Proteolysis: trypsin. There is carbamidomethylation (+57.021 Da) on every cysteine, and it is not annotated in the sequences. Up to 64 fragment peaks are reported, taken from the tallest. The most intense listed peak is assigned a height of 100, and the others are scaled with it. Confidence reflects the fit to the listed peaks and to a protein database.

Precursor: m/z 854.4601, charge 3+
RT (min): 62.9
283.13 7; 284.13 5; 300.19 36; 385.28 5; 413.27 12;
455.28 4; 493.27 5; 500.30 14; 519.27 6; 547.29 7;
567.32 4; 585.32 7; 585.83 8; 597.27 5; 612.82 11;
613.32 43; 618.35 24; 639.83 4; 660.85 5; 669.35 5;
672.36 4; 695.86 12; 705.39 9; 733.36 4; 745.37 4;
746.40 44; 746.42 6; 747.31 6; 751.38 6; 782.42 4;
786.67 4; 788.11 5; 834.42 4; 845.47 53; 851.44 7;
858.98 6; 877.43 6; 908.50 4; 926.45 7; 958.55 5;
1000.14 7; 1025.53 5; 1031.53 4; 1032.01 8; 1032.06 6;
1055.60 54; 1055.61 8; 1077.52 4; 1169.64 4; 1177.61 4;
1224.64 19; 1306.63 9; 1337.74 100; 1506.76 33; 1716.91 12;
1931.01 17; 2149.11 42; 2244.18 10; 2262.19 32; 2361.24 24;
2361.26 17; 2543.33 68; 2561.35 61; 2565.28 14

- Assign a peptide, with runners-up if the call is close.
  1. TVVISMSQHLGAPANPIVQVGDTVK	99%

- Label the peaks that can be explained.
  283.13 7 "n/a"; 284.13 5 "n/a"; 300.19 36 "b(3)"; 385.28 5 "a(4)"; 413.27 12 "b(4)";
455.28 4 "n/a"; 493.27 5 "int(PANPI)"; 500.30 14 "b(5)"; 519.27 6 "y(5)"; 547.29 7 "n/a";
567.32 4 "n/a"; 585.32 7 "y(11) 2+"; 585.83 8 "y(11) 2+ 13C"; 597.27 5 "n/a"; 612.82 11 "b(12) 2+";
613.32 43 "n/a"; 618.35 24 "y(6)"; 639.83 4 "n/a"; 660.85 5 "y(13)-NH3 2+"; 669.35 5 "n/a";
672.36 4 "n/a"; 695.86 12 "n/a"; 705.39 9 "n/a"; 733.36 4 "n/a"; 745.37 4 "b(15)-NH3 2+";
746.40 44 "y(7)"; 746.42 6 "n/a"; 747.31 6 "n/a"; 751.38 6 "n/a"; 782.42 4 "n/a";
786.67 4 "n/a"; 788.11 5 "n/a"; 834.42 4 "n/a"; 845.47 53 "y(8)"; 851.44 7 "n/a";
858.98 6 "n/a"; 877.43 6 "n/a"; 908.50 4 "b(18) 2+"; 926.45 7 "n/a"; 958.55 5 "y(9)";
1000.14 7 "n/a"; 1025.53 5 "n/a"; 1031.53 4 "y(20) 2+"; 1032.01 8 "n/a"; 1032.06 6 "n/a";
1055.60 54 "n/a"; 1055.61 8 "y(10)"; 1077.52 4 "n/a"; 1169.64 4 "y(11)"; 1177.61 4 "n/a";
1224.64 19 "b(12)"; 1306.63 9 "n/a"; 1337.74 100 "y(13)"; 1506.76 33 "b(15)"; 1716.91 12 "b(17)";
1931.01 17 "y(19)"; 2149.11 42 "y(21)"; 2244.18 10 "y(22)-H2O"; 2262.19 32 "y(22)"; 2361.24 24 "n/a";
2361.26 17 "y(23)"; 2543.33 68 "n/a"; 2561.35 61 "precursor"; 2565.28 14 "n/a"